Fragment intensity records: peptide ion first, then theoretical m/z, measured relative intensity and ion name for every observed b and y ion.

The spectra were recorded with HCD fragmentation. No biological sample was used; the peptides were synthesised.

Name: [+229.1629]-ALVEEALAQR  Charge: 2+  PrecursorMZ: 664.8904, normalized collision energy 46
175.119 -- 81 y1
301.207 -- 100 b1
303.178 -- 11 y2
374.215 -- 13 y3
414.291 -- 82 b2
487.299 -- 7 y4
513.360 -- 57 b3
558.336 -- 30 y5
642.402 -- 73 b4
687.378 -- 18 y6
771.445 -- 89 b5
816.421 -- 8 y7
842.482 -- 37 b6
915.489 -- 7 y8
955.566 -- 4 b7
1028.573 -- 6 y9

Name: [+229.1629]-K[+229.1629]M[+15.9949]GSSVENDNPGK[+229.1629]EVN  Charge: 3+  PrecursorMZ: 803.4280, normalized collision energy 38
133.061 -- 9 y1
232.129 -- 4 y2
294.218 -- 10 b1 2+
367.735 -- 4 b2 2+
396.246 -- 3 b3 2+
436.756 -- 53 y6 2+
439.762 -- 9 b4 2+
483.278 -- 32 b5 2+
532.812 -- 14 b6 2+
587.428 -- 19 b1
597.334 -- 26 b7 2+
654.355 -- 12 b8 2+
711.869 -- 54 b9 2+
718.430 -- 13 y4
768.890 -- 32 b10 2+
775.451 -- 27 y5
872.504 -- 100 y6
965.549 -- 5 b5
986.547 -- 23 y7
1064.617 -- 3 b6
1101.574 -- 8 y8
1193.660 -- 4 b7
1215.617 -- 6 y9
1344.659 -- 4 y10
1422.730 -- 3 b9
1536.773 -- 3 b10

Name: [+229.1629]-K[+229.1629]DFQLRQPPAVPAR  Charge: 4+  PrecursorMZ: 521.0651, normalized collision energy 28
175.119 -- 55 y1
294.218 -- 9 b1 2+
343.209 -- 18 y3
351.731 -- 100 b2 2+
354.214 -- 27 y7 2+
416.261 -- 55 b6 3+
458.947 -- 73 b7 3+
489.295 -- 18 b4 2+
491.298 -- 9 b8 3+
513.314 -- 9 y5
547.328 -- 18 b10 3+
580.350 -- 73 b11 3+
610.367 -- 18 y6
623.887 -- 9 b6 2+
636.380 -- 45 b13 3+
690.399 -- 55 y12 2+
707.420 -- 36 y7
747.912 -- 9 y13 2+
820.488 -- 9 b10 2+
870.022 -- 9 b11 2+

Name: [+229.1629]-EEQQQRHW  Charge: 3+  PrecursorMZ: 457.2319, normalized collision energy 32
205.097 -- 25 y1
313.662 -- 3 y4 2+
342.156 -- 11 y2
359.213 -- 29 b1
488.255 -- 54 b2
498.257 -- 20 y3
514.770 -- 100 b6 2+
583.299 -- 54 b7 2+
616.314 -- 37 b3
626.316 -- 36 y4
744.373 -- 9 b4
754.374 -- 20 y5
872.431 -- 10 b5
1028.532 -- 6 b6

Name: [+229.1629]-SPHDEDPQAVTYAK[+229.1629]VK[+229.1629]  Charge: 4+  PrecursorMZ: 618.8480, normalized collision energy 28
276.161 -- 5 b3 2+
333.674 -- 15 b4 2+
376.276 -- 8 y1
398.195 -- 16 b5 2+
416.805 -- 5 y3 2+
452.323 -- 9 y4 2+
455.709 -- 100 b6 2+
475.344 -- 2 y2
504.235 -- 6 b7 2+
521.661 -- 69 y10 3+
533.855 -- 17 y5 2+
551.314 -- 5 b3
560.003 -- 1 y11 3+
568.265 -- 34 b8 2+
584.379 -- 59 y6 2+
603.783 -- 38 b9 2+
633.913 -- 50 y7 2+
653.317 -- 7 b10 2+
666.341 -- 3 b4
669.431 -- 60 y8 2+
703.841 -- 3 b11 2+
781.987 -- 61 y10 2+
795.383 -- 3 b5
839.501 -- 9 y11 2+
904.022 -- 3 y12 2+
910.410 -- 26 b6
961.535 -- 2 y13 2+

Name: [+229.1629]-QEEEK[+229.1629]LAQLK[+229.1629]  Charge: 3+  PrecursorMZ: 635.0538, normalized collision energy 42
358.229 -- 64 b1
376.276 -- 100 y1
487.271 -- 55 b2
489.360 -- 70 y2
551.811 -- 59 b5 2+
579.902 -- 18 y6 2+
608.353 -- 41 b6 2+
616.314 -- 56 b3
617.418 -- 47 y3
643.871 -- 45 b7 2+
688.456 -- 75 y4
707.901 -- 46 b8 2+
708.945 -- 11 y8 2+
745.357 -- 61 b4
764.443 -- 15 b9 2+
773.466 -- 30 y9 2+
801.540 -- 40 y5
1102.615 -- 12 b5
1215.698 -- 8 b6
1286.736 -- 6 b7

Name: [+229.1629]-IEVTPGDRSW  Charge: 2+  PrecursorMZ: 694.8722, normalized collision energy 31
205.097 -- 26 y1
292.129 -- 13 y2
343.254 -- 38 b1
448.230 -- 69 y3
472.297 -- 52 b2
549.311 -- 58 b8 2+
571.365 -- 44 b3
672.413 -- 100 b4
717.331 -- 44 y6
818.379 -- 26 y7
826.487 -- 14 b6
917.448 -- 43 y8
941.514 -- 59 b7
1046.490 -- 78 y9

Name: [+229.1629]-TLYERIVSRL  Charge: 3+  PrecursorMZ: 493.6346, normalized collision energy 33
132.102 -- 8 y1
331.218 -- 8 b1
372.248 -- 58 y6 2+
375.235 -- 25 y3
444.302 -- 58 b2
446.758 -- 58 b5 2+
474.303 -- 100 y4
503.300 -- 8 b6 2+
552.834 -- 17 b7 2+
574.843 -- 8 y9 2+
587.388 -- 42 y5
596.350 -- 25 b8 2+
607.365 -- 42 b3
736.408 -- 25 b4

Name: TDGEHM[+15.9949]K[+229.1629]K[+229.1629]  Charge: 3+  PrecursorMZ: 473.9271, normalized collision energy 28
217.082 -- 38 b2
274.103 -- 25 b3
367.270 -- 100 y2 2+
376.276 -- 41 y1
403.146 -- 13 b4
440.788 -- 97 y3 2+
509.318 -- 84 y4 2+
522.753 -- 16 b7 2+
540.205 -- 21 b5
573.839 -- 11 y5 2+
602.350 -- 40 y6 2+
659.863 -- 11 y7 2+
687.240 -- 6 b6

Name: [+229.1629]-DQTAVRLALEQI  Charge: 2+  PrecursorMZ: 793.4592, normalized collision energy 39
132.102 -- 8 y1
260.160 -- 13 y2
345.197 -- 100 b1
389.203 -- 4 y3
450.759 -- 47 b6 2+
473.256 -- 26 b2
506.811 -- 3 y9 2+
507.301 -- 10 b7 2+
542.819 -- 24 b8 2+
574.303 -- 28 b3
599.361 -- 24 b9 2+
645.341 -- 78 b4
663.883 -- 76 b10 2+
727.912 -- 33 b11 2+
744.409 -- 35 b5
842.509 -- 6 y7
900.510 -- 6 b6
941.578 -- 6 y8
1012.615 -- 10 y9
1013.594 -- 6 b7
1084.631 -- 5 b8
1113.663 -- 13 y10
1197.715 -- 5 b9
1241.721 -- 39 y11
1326.758 -- 4 b10

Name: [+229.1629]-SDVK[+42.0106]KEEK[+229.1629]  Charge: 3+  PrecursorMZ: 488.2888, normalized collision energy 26
376.276 -- 67 y1
415.253 -- 80 b5 2+
479.774 -- 29 b6 2+
505.318 -- 58 y2
544.295 -- 12 b7 2+
634.361 -- 100 y3
829.498 -- 3 b5

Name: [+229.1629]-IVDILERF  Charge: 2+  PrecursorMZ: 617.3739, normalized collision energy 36
166.086 -- 8 y1
322.187 -- 19 y2
343.254 -- 23 b1
442.323 -- 11 b2
451.230 -- 3 y3
534.834 -- 11 b7 2+
557.350 -- 100 b3
564.314 -- 4 y4
670.434 -- 47 b4
677.398 -- 57 y5
783.518 -- 28 b5
792.425 -- 11 y6
891.493 -- 26 y7
912.560 -- 23 b6

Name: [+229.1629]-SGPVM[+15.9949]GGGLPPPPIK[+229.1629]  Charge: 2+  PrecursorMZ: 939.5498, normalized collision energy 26
317.202 -- 4 b1
374.224 -- 3 b2
376.276 -- 20 y1
570.345 -- 6 b4
586.413 -- 5 y3
683.465 -- 17 y4
717.380 -- 5 b5
752.942 -- 1 y13 2+
774.402 -- 2 b6
780.518 -- 18 y5
831.423 -- 2 b7
877.571 -- 100 y6
888.445 -- 6 b8
990.655 -- 2 y7
1001.529 -- 77 b9
1047.676 -- 2 y8
1098.582 -- 7 b10
1104.698 -- 1 y9
1161.719 -- 5 y10
1308.755 -- 2 y11
1502.824 -- 6 b14